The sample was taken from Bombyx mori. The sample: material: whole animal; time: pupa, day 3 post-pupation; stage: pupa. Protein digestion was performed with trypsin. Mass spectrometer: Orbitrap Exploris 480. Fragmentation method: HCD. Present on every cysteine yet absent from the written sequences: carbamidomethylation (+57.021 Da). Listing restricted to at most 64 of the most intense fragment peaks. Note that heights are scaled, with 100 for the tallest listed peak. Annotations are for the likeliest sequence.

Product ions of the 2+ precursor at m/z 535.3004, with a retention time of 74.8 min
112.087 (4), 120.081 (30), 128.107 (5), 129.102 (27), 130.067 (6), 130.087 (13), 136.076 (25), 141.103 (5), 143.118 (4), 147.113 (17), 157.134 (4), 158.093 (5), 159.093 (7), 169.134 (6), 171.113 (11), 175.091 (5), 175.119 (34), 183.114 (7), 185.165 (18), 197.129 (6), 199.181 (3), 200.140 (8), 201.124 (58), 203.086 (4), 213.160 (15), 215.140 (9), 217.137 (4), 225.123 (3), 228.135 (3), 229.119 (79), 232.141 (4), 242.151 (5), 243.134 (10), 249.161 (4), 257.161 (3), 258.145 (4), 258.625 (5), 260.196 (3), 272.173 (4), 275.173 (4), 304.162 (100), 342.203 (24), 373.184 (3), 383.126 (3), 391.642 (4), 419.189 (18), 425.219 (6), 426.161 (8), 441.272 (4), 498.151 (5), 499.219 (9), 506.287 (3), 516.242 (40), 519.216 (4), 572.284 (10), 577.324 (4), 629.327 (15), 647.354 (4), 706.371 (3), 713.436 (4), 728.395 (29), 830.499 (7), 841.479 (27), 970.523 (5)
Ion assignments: y1 +R 175.119 | y2 +E 304.162 | y3 +N(deam) 419.189 | y4 +P 516.242 | y4²⁺ 258.625 | y5 +L 629.327 | y6 +V 728.395 | y7 +I 841.479 | y8 +E 970.523 | b2 +VE 229.119 | b3 +I 342.203 | b4 +V 441.272 | y1-NH3 158.093 | y4-NH3 499.219 | a2 201.124 | int(IV-CO) 185.165 | int(IV) 213.160 | int(EI-CO) 215.140 | int(EI-H2O) 225.123 | int(EI) 243.134 | R-NH3 immonium 112.087
Top candidate: VEIVLPN(deam)ER [very strong]
Monoisotopic mass: 1068.5815 Da; Intensity explained: 63%; Backbone bonds with an ion: 8 of 8; Observed mass: 1068.586 Da